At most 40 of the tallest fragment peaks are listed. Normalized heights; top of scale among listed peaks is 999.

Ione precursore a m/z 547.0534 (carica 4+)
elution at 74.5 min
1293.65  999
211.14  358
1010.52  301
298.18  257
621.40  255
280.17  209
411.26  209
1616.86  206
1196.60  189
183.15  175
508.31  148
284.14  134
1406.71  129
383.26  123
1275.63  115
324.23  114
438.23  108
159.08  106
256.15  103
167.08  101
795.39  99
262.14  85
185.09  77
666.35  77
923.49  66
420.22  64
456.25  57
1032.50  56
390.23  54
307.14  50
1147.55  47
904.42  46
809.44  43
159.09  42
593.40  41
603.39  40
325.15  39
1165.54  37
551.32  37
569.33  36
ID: SAPSLIPLLPWSKEFEKDK (99%)
Modified residues: none
Molecular formula: C103H161N23O29
Calculated monoisotopic mass: 2184.1831 Da
Protein: Dipeptidyl peptidase 3 (SMACR_04358, A0A8S9A2N1)
Taxon: Sordaria macrospora
Observed mass: 2184.184 Da
Fragment assignments:
  1293.65 y10
  211.14 int(IP)
  1010.52 y8
  298.18 int(PSL)
  621.40 int(PSLIPL)
  280.17 int(PSL-H2O)
  411.26 int(PSLI)
  1616.86 y13
  1196.60 y9
  183.15 int(IP-CO)
  508.31 int(PSLIP)
  284.14 int(PW)
  1275.63 y10-H2O
  324.23 int(LIP)
  438.23 b5-H2O
  159.08 b2
  256.15 int(PW-CO)
  167.08 int(PS-H2O)
  795.39 y6
  262.14 y2
  185.09 int(PS)
  666.35 y5
  923.49 y7
  456.25 b5
  390.23 y3
  159.09 imm. W
  325.15 b4-H2O
  551.32 b6-H2O
  569.33 b6

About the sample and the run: Species: Sordaria macrospora. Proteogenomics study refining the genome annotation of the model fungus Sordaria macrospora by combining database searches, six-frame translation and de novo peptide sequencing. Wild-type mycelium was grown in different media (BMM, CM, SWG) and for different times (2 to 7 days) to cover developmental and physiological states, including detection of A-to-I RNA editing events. Experimental condition: strain: R19027 (wild type); genotype: wild type; genome: PRJNA391581; material: mycelium; time: 7 days; medium: BMM liquid medium; method: trypsin digestion, pH 8. Protease: trypsin.